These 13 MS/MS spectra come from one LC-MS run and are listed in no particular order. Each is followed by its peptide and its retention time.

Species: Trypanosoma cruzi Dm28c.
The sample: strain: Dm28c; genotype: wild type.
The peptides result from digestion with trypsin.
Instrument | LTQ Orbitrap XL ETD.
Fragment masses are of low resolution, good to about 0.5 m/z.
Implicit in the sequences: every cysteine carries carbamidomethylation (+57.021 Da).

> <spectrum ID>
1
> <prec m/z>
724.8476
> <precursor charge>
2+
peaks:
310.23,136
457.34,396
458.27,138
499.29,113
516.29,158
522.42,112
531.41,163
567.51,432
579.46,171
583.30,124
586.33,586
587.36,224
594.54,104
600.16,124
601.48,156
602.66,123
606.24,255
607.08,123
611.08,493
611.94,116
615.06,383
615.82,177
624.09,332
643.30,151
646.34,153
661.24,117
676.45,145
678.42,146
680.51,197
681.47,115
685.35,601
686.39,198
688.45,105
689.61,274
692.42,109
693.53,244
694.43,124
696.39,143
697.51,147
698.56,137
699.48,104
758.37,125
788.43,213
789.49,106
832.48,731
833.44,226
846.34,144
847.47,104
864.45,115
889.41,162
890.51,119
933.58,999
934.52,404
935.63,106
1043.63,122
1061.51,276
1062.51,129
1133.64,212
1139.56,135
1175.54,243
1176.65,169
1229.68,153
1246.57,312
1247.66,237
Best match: AMANQTFVEFYK
Certainty: 99%
Ions assigned:
m/z 933.58: y7
m/z 832.48: y6
m/z 685.35: y5
m/z 586.33: y4
m/z 934.52: y7 M+1
m/z 457.34: y3
m/z 624.09: y10++
m/z 1246.57: y10
m/z 1061.51: y8
m/z 1175.54: y9
m/z 1247.66: y10 M+1
m/z 833.44: y6 M+1
m/z 587.36: y4 M+1
m/z 686.39: y5 M+1
m/z 1176.65: y9 M+1
m/z 531.41: y8++
m/z 516.29: b5
m/z 846.34: b8-NH3
m/z 458.27: y3 M+1
m/z 310.23: y2
m/z 1139.56: b10
m/z 1062.51: y8 M+1
m/z 499.29: b5-NH3
Retention time: 52.4 min

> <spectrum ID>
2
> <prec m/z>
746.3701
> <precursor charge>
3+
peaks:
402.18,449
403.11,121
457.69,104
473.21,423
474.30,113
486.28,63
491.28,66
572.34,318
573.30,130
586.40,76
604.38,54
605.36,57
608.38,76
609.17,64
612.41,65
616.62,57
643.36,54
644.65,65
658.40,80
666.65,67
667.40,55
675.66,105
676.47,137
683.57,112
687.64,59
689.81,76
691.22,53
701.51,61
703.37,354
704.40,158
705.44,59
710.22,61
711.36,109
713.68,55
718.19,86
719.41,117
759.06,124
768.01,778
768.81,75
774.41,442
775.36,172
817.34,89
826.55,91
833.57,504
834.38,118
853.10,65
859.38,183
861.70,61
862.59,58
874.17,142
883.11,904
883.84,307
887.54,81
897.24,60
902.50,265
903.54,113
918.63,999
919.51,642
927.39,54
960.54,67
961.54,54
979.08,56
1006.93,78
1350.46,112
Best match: ITGAGGECLTFDQLAMVAPTGK
Certainty: 99%
Ions assigned:
m/z 918.63: b18++
m/z 883.11: b17++
m/z 768.01: b15++
m/z 833.57: b16++
m/z 402.18: y4
m/z 774.41: y8
m/z 473.21: y5
m/z 703.37: y7
m/z 572.34: y6
m/z 859.38: b9
m/z 775.36: y8 M+1
m/z 704.40: y7 M+1
m/z 874.17: b17-H2O++
m/z 573.30: y6 M+1
m/z 759.06: b15-H2O++
m/z 403.11: y4 M+1
m/z 474.30: y5 M+1
m/z 1350.46: b13
m/z 675.66: b13++
m/z 826.55: y15++
m/z 887.54: y9
m/z 689.81: y13++
m/z 586.40: b7
m/z 960.54: b10
Retention time: 62.2 min

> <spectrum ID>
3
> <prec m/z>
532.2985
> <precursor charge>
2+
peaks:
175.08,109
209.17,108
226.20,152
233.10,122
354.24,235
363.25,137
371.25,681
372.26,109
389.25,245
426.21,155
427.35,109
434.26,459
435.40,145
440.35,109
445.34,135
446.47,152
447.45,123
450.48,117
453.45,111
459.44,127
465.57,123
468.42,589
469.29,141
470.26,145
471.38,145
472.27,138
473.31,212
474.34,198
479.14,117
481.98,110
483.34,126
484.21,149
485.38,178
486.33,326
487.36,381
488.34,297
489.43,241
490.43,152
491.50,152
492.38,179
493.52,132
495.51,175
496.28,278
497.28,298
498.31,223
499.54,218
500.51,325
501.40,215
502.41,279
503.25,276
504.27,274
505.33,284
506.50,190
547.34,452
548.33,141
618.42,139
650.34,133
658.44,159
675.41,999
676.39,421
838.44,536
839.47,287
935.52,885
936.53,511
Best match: KPYQIASTR
Certainty: 99%
Ions assigned:
m/z 675.41: y6
m/z 935.52: y8
m/z 371.25: b3-H2O
m/z 468.42: y8++
m/z 838.44: y7
m/z 936.53: y8 M+1
m/z 434.26: y4
m/z 547.34: y5
m/z 676.39: y6 M+1
m/z 839.47: y7 M+1
m/z 389.25: b3
m/z 226.20: b2
m/z 435.40: y4 M+1
m/z 548.33: y5 M+1
m/z 363.25: y3
m/z 175.08: y1
m/z 209.17: b2-NH3
Retention time: 25.4 min

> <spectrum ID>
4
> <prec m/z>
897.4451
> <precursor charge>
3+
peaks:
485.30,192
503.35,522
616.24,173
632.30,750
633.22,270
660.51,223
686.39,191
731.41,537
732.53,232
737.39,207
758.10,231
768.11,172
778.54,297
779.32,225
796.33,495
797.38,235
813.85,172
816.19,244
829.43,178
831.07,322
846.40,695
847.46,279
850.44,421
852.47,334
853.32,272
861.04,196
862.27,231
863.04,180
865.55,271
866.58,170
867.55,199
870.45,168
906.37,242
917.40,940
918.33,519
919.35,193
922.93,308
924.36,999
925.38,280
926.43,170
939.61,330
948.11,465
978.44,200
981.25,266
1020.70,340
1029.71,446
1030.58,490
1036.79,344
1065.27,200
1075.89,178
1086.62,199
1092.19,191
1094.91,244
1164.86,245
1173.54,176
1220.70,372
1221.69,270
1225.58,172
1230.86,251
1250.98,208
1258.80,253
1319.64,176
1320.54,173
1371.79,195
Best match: AMSSGQAYQPAGAVLNNLADVEGTLGR
Certainty: 99%
Ions assigned:
m/z 924.36: b9
m/z 917.40: y9
m/z 632.30: y6
m/z 846.40: y8
m/z 731.41: y7
m/z 503.35: y5
m/z 918.33: y9 M+1
m/z 796.33: b8
m/z 1030.58: y10
m/z 948.11: y19++
m/z 1029.71: y20++
m/z 831.07: b17++
m/z 922.93: b19++
m/z 925.38: b9 M+1
m/z 847.46: y8 M+1
m/z 906.37: b9-H2O
m/z 797.38: b8 M+1
m/z 732.53: y7 M+1
m/z 660.51: b14++
m/z 1065.27: y21++
m/z 1371.79: y13
m/z 485.30: y5-H2O
m/z 686.39: y13++
m/z 829.43: y8-NH3
m/z 1173.54: b24++
m/z 1319.64: b14
m/z 616.24: b7-NH3
m/z 1320.54: b14 M+1
Retention time: 66.7 min

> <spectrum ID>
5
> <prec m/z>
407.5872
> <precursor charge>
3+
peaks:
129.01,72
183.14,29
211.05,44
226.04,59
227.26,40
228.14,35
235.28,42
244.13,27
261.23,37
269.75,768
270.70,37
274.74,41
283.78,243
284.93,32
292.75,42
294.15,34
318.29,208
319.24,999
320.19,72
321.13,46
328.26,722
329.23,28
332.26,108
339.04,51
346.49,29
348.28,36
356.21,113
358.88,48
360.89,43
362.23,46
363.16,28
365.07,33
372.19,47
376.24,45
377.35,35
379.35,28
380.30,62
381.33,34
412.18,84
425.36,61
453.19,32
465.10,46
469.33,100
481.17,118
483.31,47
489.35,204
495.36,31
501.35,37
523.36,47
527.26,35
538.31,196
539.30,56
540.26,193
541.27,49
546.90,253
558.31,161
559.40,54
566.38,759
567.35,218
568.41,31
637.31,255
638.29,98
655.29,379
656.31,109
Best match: ARKPLPGEKPK
Certainty: 99%
Ions assigned:
m/z 319.24: y6-H2O++
m/z 566.38: b5
m/z 328.26: a3 or y6++
m/z 655.29: y6
m/z 637.31: y6-H2O
m/z 283.78: b5++
m/z 567.35: b5 M+1
m/z 489.35: b9++
m/z 540.26: y5-H2O
m/z 558.31: y5
m/z 356.21: b3
m/z 656.31: y6 M+1
m/z 332.26: b6++
m/z 638.29: y6-H2O M+1
m/z 559.40: y5 M+1
m/z 541.27: y5-H2O M+1
m/z 372.19: y3
m/z 501.35: y4
m/z 453.19: b4
m/z 244.13: y2
Retention time: 19.1 min

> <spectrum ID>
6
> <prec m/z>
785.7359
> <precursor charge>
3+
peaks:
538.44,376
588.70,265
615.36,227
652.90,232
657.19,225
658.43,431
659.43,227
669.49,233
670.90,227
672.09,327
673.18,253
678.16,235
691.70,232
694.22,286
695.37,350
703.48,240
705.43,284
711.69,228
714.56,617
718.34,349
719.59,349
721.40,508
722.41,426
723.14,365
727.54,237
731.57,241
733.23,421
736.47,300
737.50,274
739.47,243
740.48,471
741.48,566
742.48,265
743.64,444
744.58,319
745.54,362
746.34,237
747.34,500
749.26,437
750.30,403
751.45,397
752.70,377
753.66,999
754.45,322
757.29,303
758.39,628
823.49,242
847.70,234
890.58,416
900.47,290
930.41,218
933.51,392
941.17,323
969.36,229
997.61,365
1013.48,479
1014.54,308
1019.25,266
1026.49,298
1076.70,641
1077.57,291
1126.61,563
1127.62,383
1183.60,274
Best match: SIGREDELLIGPHDKGYGVDGK
Certainty: 99%
Ions assigned:
m/z 1076.70: b20++
m/z 1126.61: b10
m/z 1013.48: b9
m/z 658.43: b6
m/z 1127.62: b10 M+1
m/z 695.37: y7
m/z 672.09: y13++
m/z 941.17: b17++
m/z 1014.54: b9 M+1
m/z 900.47: b8
m/z 1183.60: b11
m/z 1019.25: b19++
m/z 823.49: y8
m/z 969.36: b18++
m/z 615.36: y12++
m/z 659.43: b6 M+1
Retention time: 41.2 min

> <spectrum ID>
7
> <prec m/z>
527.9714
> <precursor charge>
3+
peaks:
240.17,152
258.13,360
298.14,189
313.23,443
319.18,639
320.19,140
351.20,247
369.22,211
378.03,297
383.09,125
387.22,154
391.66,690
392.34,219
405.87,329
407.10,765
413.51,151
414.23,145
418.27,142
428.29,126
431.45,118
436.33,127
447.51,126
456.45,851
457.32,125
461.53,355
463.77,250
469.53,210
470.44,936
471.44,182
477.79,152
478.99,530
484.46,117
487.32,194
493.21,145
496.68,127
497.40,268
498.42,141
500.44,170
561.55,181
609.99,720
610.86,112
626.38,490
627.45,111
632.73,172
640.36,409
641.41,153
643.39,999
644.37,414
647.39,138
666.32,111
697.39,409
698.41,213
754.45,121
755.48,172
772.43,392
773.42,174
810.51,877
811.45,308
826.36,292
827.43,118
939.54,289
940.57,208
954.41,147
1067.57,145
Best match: LYHLLGLEQPVTAK
Certainty: 99%
Ions assigned:
m/z 643.39: y6
m/z 470.44: b8++
m/z 810.51: b7
m/z 319.18: y3
m/z 626.38: y6-NH3
m/z 644.37: y6 M+1
m/z 697.39: b6
m/z 640.36: b5
m/z 772.43: y7
m/z 258.13: y5++
m/z 405.87: b7++
m/z 811.45: b7 M+1
m/z 939.54: b8
m/z 698.41: b6 M+1
m/z 940.57: b8 M+1
m/z 773.42: y7 M+1
m/z 641.41: b5 M+1
m/z 414.23: b3
m/z 1067.57: b9
m/z 418.27: y4
m/z 754.45: y7-H2O
m/z 627.45: y6-NH3 M+1
Retention time: 50.1 min

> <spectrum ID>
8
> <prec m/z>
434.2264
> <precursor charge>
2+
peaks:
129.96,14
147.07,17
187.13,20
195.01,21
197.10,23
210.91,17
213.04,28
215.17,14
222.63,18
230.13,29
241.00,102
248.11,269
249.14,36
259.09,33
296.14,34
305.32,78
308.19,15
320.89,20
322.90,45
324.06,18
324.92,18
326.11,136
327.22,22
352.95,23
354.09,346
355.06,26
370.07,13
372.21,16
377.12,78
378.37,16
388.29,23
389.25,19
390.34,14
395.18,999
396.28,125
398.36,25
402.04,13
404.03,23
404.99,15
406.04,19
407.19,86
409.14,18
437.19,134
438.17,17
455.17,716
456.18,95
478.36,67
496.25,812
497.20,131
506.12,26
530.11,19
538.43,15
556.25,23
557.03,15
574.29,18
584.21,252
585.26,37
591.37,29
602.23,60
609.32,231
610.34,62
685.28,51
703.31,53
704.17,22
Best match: EELTFTK
Certainty: 99%
Ions assigned:
m/z 395.18: y3
m/z 496.25: y4
m/z 455.17: b4-H2O
m/z 354.09: b3-H2O
m/z 248.11: y2
m/z 609.32: y5
m/z 497.20: y4 M+1
m/z 396.28: y3 M+1
m/z 241.00: b2-H2O
m/z 456.18: b4-H2O M+1
m/z 305.32: y5++
m/z 377.12: y3-H2O
m/z 478.36: y4-H2O
m/z 610.34: y5 M+1
m/z 602.23: b5-H2O
m/z 703.31: b6-H2O
m/z 259.09: b2
m/z 230.13: y2-H2O
m/z 591.37: y5-H2O
m/z 355.06: b3-H2O M+1
m/z 704.17: b6-H2O M+1
Retention time: 37.8 min

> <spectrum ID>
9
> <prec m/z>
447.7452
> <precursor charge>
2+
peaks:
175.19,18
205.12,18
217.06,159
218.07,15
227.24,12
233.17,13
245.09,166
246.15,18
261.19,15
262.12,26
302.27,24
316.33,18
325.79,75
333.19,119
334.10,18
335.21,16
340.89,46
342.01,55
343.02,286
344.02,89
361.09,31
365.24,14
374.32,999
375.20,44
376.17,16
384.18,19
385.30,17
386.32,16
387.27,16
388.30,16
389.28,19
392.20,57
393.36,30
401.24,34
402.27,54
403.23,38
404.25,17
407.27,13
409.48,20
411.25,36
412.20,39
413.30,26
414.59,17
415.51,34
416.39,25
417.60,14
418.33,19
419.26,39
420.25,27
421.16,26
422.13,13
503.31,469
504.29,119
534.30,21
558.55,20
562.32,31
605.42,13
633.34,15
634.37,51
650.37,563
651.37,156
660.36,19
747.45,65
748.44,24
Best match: FPFGLASR
Certainty: 99%
Ions assigned:
m/z 374.32: y7++
m/z 650.37: y6
m/z 503.31: y5
m/z 245.09: b2
m/z 217.06: a2
m/z 651.37: y6 M+1
m/z 333.19: y3
m/z 504.29: y5 M+1
m/z 325.79: y6++
m/z 747.45: y7
m/z 392.20: b3
m/z 562.32: b5
m/z 262.12: y2
m/z 748.44: y7 M+1
m/z 534.30: a5
Retention time: 52.3 min

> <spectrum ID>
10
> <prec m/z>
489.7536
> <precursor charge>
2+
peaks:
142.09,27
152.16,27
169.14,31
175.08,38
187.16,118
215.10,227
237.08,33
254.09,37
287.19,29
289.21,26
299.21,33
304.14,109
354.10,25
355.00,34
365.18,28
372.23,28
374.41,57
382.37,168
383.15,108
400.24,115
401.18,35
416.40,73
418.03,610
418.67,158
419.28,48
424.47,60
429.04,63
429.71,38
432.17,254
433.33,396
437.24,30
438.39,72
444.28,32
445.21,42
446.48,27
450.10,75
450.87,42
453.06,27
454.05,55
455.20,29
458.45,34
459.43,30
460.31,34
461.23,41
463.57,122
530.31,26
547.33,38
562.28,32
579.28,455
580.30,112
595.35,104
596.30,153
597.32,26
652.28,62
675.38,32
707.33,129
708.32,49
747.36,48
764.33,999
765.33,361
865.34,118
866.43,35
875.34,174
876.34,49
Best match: LTGQFQER
Certainty: 99%
Ions assigned:
m/z 764.33: y6
m/z 579.28: y4
m/z 433.33: y7++
m/z 765.33: y6 M+1
m/z 432.17: y3
m/z 215.10: b2
m/z 707.33: y5
m/z 187.16: a2
m/z 865.34: y7
m/z 400.24: b4
m/z 580.30: y4 M+1
m/z 304.14: y2
m/z 708.32: y5 M+1
m/z 747.36: y6-NH3
m/z 547.33: b5
m/z 175.08: y1
m/z 254.09: b3-H2O
m/z 401.18: b4 M+1
m/z 866.43: y7 M+1
m/z 562.28: y4-NH3
m/z 675.38: b6
m/z 287.19: y2-NH3
m/z 372.23: a4
m/z 530.31: b5-NH3
Retention time: 30.2 min

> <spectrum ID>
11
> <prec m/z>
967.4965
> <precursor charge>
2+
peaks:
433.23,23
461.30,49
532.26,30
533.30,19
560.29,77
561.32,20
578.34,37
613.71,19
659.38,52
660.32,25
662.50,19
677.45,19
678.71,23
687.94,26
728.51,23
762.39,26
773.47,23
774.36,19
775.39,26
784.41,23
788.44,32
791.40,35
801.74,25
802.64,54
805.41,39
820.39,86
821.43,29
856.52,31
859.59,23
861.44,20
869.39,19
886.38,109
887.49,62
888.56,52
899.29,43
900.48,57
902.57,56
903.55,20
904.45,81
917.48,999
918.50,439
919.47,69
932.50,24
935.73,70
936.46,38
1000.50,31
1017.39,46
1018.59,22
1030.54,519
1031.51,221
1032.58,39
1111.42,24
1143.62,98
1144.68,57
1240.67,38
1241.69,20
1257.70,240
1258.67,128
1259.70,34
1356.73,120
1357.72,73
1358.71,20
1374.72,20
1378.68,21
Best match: ESDFVVNILPGTEETKR
Certainty: 99%
Ions assigned:
m/z 917.48: y8
m/z 1030.54: y9
m/z 918.50: y8 M+1
m/z 1257.70: y11
m/z 1031.51: y9 M+1
m/z 1258.67: y11 M+1
m/z 1356.73: y12
m/z 886.38: b8-H2O
m/z 1143.62: y10
m/z 820.39: y7
m/z 904.45: b8
m/z 560.29: b5-H2O
m/z 1357.72: y12 M+1
m/z 1144.68: y10 M+1
m/z 900.48: y8-NH3
m/z 659.38: b6-H2O
m/z 461.30: b4-H2O
m/z 1017.39: b9
m/z 1240.67: y11-NH3
m/z 578.34: b5
m/z 791.40: b7
m/z 1000.50: b9-NH3
m/z 821.43: y7 M+1
m/z 773.47: b7-H2O
m/z 728.51: y13++
m/z 859.59: y15++
m/z 1018.59: b9 M+1
m/z 1241.69: y11-NH3 M+1
m/z 561.32: b5-H2O M+1
m/z 533.30: y4
Retention time: 54.4 min

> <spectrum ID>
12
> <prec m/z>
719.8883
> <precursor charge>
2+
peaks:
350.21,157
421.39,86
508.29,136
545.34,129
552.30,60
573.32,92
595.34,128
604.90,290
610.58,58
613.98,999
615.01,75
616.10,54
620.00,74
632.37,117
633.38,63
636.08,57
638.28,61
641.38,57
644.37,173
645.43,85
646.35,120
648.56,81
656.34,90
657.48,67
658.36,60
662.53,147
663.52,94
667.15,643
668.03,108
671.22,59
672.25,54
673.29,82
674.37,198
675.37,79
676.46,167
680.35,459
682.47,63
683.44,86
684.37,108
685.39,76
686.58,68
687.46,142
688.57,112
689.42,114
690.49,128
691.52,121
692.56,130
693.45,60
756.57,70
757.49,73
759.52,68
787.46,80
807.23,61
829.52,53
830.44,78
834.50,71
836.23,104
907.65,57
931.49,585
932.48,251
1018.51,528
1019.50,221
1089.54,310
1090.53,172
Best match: IVHASPSDFLAGPK
Certainty: 99%
Ions assigned:
m/z 613.98: y12++
m/z 931.49: y9
m/z 1018.51: y10
m/z 1089.54: y11
m/z 932.48: y9 M+1
m/z 1019.50: y10 M+1
m/z 674.37: b7-H2O
m/z 1090.53: y11 M+1
m/z 350.21: b3
m/z 508.29: b5
m/z 545.34: y11++
m/z 632.37: y6
m/z 421.39: b4
m/z 834.50: y8
m/z 633.38: y6 M+1
Retention time: 44.6 min

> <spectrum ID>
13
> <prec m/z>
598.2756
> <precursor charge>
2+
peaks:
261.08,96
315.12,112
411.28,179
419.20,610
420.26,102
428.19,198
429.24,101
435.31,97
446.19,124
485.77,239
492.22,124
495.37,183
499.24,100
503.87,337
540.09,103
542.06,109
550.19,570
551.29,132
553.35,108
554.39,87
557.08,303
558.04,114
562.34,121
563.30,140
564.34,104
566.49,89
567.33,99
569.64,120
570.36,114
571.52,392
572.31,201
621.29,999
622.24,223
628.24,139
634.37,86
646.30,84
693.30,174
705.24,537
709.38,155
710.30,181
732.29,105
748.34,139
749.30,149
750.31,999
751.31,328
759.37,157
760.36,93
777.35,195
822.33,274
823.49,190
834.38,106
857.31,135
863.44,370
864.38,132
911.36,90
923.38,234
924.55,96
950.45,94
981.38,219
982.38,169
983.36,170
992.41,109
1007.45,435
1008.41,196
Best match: GMGSLEAMSQGK
Certainty: 99%
Ions assigned:
m/z 621.29: y6
m/z 750.31: y7
m/z 419.20: y4
m/z 550.19: y5
m/z 1007.45: y10
m/z 863.44: y8
m/z 751.31: y7 M+1
m/z 622.24: y6 M+1
m/z 428.19: b5-H2O
m/z 1008.41: y10 M+1
m/z 777.35: b8
m/z 759.37: b8-H2O
m/z 628.24: b7-H2O
m/z 551.29: y5 M+1
m/z 446.19: b5
m/z 315.12: b4-H2O or y3-NH3
m/z 992.41: b10
m/z 732.29: y7-H2O
m/z 420.26: y4 M+1
m/z 950.45: y9
m/z 760.36: b8-H2O M+1
m/z 646.30: b7
Retention time: 40.2 min